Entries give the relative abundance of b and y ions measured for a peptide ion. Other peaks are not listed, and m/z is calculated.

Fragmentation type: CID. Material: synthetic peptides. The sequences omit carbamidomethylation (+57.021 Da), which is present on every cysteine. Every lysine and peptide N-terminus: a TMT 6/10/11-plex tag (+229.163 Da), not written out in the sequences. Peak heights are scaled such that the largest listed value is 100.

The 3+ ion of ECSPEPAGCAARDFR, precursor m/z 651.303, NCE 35
322.187 : 48 [y2]
519.243 : 1 [b2]
560.769 : 12 [y10(2+)]
606.275 : 3 [b3]
625.291 : 3 [y11(2+)]
673.817 : 1 [y12(2+)]
758.348 : 1 [b12(2+)]
797.348 : 2 [y14(2+)]
815.861 : 100 [b13(2+)]
832.371 : 10 [b5]
889.395 : 3 [b14(2+)]

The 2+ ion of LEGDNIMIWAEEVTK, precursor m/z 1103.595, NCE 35
343.254 : 8 [b1]
376.276 : 19 [y1]
472.297 : 26 [b2]
477.323 : 31 [y2]
529.318 : 8 [b3]
546.300 : 3 [y7(2+)]
576.392 : 29 [y3]
644.345 : 100 [b4]
705.434 : 28 [y4]
758.388 : 42 [b5]
834.477 : 26 [y5]
871.472 : 49 [b6]
905.514 : 55 [y6]
1002.513 : 82 [b7]
1091.593 : 50 [y7]
1115.597 : 56 [b8]
1204.677 : 37 [y8]
1301.676 : 28 [b9]
1335.718 : 54 [y9]
1372.713 : 18 [b10]
1448.802 : 14 [y10]
1501.756 : 18 [b11]
1562.845 : 70 [y11]
1630.798 : 18 [b12]
1677.872 : 3 [y12]
1729.867 : 20 [b13]
1734.893 : 20 [y13]
1830.915 : 9 [b14]
1863.936 : 10 [y14]

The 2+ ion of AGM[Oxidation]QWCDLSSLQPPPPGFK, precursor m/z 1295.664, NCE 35
376.276 : 2 [y1]
523.344 : 2 [y2]
580.366 : 4 [y3]
819.402 : 1 [b5]
968.577 : 100 [y7]
979.433 : 1 [b6]
1094.460 : 9 [b7]
1096.635 : 3 [y8]
1207.544 : 5 [b8]
1209.719 : 2 [y9]
1381.608 : 3 [b10]
1383.783 : 3 [y11]
1494.692 : 8 [b11]
1496.867 : 7 [y12]
1611.894 : 1 [y13]
1622.750 : 80 [b12]
1719.803 : 5 [b13]
1816.856 : 1 [b14]

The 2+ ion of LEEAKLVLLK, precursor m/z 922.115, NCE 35
343.254 : 9 [b1]
376.276 : 68 [y1]
472.297 : 30 [b2]
489.360 : 42 [y2]
515.321 : 7 [b5(2+)]
571.863 : 19 [b6(2+)]
586.431 : 12 [y6(2+)]
601.339 : 30 [b3]
602.444 : 62 [y3]
621.397 : 24 [b7(2+)]
621.949 : 49 [y7(2+)]
672.377 : 13 [b4]
677.939 : 58 [b8(2+)]
686.471 : 39 [y8(2+)]
701.512 : 39 [y4]
734.481 : 100 [b9(2+)]
750.992 : 31 [y9(2+)]
814.596 : 40 [y5]
1029.635 : 40 [b5]
1142.719 : 50 [b6]
1171.854 : 22 [y6]
1241.787 : 65 [b7]
1242.891 : 53 [y7]
1354.871 : 57 [b8]
1371.934 : 17 [y8]
1467.955 : 55 [b9]
1500.977 : 14 [y9]

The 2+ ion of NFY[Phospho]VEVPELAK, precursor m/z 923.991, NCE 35
344.213 : 7 [b1]
376.276 : 16 [y1]
447.313 : 8 [y2]
491.282 : 6 [b2]
560.397 : 11 [y3]
689.440 : 3 [y4]
734.311 : 10 [b3]
752.389 : 2 [y10(2+)]
786.492 : 100 [y5]
833.380 : 12 [b4]
885.561 : 21 [y6]
962.422 : 28 [b5]
1014.603 : 10 [y7]
1061.491 : 59 [b6]
1113.672 : 8 [y8]
1158.543 : 8 [b7]
1287.586 : 7 [b8]
1356.701 : 5 [y9]
1400.670 : 4 [b9]
1471.707 : 7 [b10]
1503.770 : 6 [y10]

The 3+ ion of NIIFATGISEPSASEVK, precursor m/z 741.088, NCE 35
238.176 : 1 [y2(2+)]
376.276 : 53 [y1]
457.297 : 2 [b2]
473.774 : 56 [y7(2+)]
475.344 : 40 [y2]
538.295 : 3 [y8(2+)]
570.381 : 73 [b3]
581.811 : 6 [y9(2+)]
604.387 : 10 [y3]
666.864 : 2 [y11(2+)]
691.419 : 27 [y4]
717.450 : 10 [b4]
762.456 : 6 [y5]
788.487 : 9 [b5]
826.441 : 100 [y14(2+)]
849.488 : 3 [y6]
889.534 : 10 [b6]
946.541 : 99 [y7]
1059.640 : 19 [b8]
1075.583 : 4 [y8]
1146.672 : 5 [b9]
1162.615 : 4 [y9]
1275.699 : 32 [y10]

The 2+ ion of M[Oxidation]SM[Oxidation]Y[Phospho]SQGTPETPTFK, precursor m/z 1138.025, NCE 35
376.276 : 10 [y1]
377.206 : 3 [b1]
464.238 : 1 [b2]
523.344 : 8 [y2]
524.797 : 1 [y7(2+)]
611.273 : 1 [b3]
624.392 : 3 [y3]
721.445 : 54 [y4]
822.492 : 32 [y5]
854.303 : 3 [b4]
941.335 : 4 [b5]
951.535 : 3 [y6]
1048.588 : 100 [y7]
1069.393 : 8 [b6]
1149.635 : 5 [y8]
1206.657 : 13 [y9]
1227.462 : 10 [b8]
1334.715 : 2 [y10]
1421.747 : 6 [y11]
1453.558 : 12 [b10]
1554.605 : 4 [b11]
1664.777 : 1 [y12]
1811.812 : 1 [y13]
1898.844 : 3 [y14]
1899.774 : 4 [b14]

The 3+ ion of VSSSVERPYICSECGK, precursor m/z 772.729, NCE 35
329.239 : 12 [b1]
376.276 : 7 [y1]
416.271 : 4 [b2]
433.297 : 11 [y2]
485.220 : 4 [y6(2+)]
487.777 : 21 [b7(2+)]
503.303 : 6 [b3]
541.762 : 1 [y7(2+)]
590.335 : 11 [b4]
593.328 : 26 [y3]
617.835 : 5 [b9(2+)]
671.820 : 7 [y9(2+)]
674.377 : 8 [b10(2+)]
689.403 : 15 [b5]
722.370 : 13 [y4]
749.871 : 66 [y10(2+)]
754.392 : 21 [b11(2+)]
797.908 : 5 [b12(2+)]
809.402 : 15 [y5]
814.392 : 6 [y11(2+)]
818.446 : 20 [b6]
862.430 : 28 [b13(2+)]
863.926 : 7 [y12(2+)]
907.442 : 9 [y13(2+)]
942.445 : 6 [b14(2+)]
950.958 : 22 [y14(2+)]
969.433 : 23 [y6]
970.956 : 8 [b15(2+)]
974.547 : 5 [b7]
994.474 : 100 [y15(2+)]
1071.600 : 19 [b8]
1082.517 : 21 [y7]
1245.581 : 2 [y8]
1342.633 : 16 [y9]
1347.747 : 1 [b10]

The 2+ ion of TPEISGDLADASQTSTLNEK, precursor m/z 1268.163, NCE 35
376.276 : 6 [y1]
505.318 : 7 [y2]
557.313 : 17 [b3]
619.361 : 18 [y3]
670.397 : 14 [b4]
711.867 : 1 [y11(2+)]
732.445 : 12 [y4]
757.429 : 9 [b5]
814.451 : 4 [b6]
833.493 : 12 [y5]
920.525 : 22 [y6]
929.478 : 81 [b7]
990.010 : 2 [y17(2+)]
1021.573 : 24 [y7]
1042.562 : 17 [b8]
1103.058 : 22 [y19(2+)]
1113.599 : 18 [b9]
1149.631 : 12 [y8]
1228.626 : 99 [b10]
1236.663 : 32 [y9]
1299.663 : 12 [b11]
1307.700 : 100 [y10]
1386.695 : 6 [b12]
1422.727 : 26 [y11]
1493.765 : 21 [y12]
1514.754 : 7 [b13]
1606.849 : 50 [y13]
1615.801 : 5 [b14]
1702.833 : 3 [b15]
1721.875 : 5 [y14]
1778.897 : 11 [y15]
1803.881 : 3 [b16]
1865.929 : 17 [y16]
1916.965 : 5 [b17]
1979.013 : 6 [y17]